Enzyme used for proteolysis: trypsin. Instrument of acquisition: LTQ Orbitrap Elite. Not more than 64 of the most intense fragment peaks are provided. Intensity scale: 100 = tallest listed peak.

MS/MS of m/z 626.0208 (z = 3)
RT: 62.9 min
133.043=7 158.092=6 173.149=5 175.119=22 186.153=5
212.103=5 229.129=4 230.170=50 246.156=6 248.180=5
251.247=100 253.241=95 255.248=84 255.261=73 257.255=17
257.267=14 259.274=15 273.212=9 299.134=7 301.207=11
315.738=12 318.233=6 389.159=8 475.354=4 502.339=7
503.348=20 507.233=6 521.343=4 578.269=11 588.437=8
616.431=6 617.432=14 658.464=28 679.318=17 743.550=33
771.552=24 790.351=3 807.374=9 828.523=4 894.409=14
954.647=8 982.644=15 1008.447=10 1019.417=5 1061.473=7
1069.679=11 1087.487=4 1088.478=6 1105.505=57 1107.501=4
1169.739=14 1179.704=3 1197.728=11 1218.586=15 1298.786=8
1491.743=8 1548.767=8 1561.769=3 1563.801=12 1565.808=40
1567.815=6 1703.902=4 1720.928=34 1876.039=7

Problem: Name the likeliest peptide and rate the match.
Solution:
* (tmt)-AK(tmt)LPNSQTATC(cam)AR (0.99)

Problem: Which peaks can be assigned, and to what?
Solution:
- 175.119: y1
- 246.156: y2
- 507.233: y4
- 578.269: y5
- 679.318: y6
- 807.374: y7
- 894.409: y8
- 1008.447: y9
- 1105.505: y10
- 1218.586: y11
- 301.207: b1
- 658.464: b2
- 771.552: b3
- 982.644: b5
- 1069.679: b6
- 1197.728: b7
- 1298.786: b8
- 158.092: y1-17
- 229.129: y2-17
- 389.159: y3-17
- 790.351: y7-17
- 1087.487: y10-18
- 1088.478: y10-17
- 273.212: a1
- 743.550: a3
- 954.647: a5
- 1169.739: a7
- 1876.039: parent
- 299.134: int PNS
- 133.043: imm(C(cam))
- 230.170: cleaved tag

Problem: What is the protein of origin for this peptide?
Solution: Vitellogenin domain-containing protein (MGAL_10B060088, A0A8B6F476), residues 18 to 30; the same sequence is also encoded elsewhere (other genes: 1).

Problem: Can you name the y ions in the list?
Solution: y1, y2, y4, y5, y6, y7, y8, y9, y10 and y11.

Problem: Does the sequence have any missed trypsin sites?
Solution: The count is 1, after K2.

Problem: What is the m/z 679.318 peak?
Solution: m/z 679.318 is assigned as y6, that is, the last 6 residues (TATCAR), charge 1+.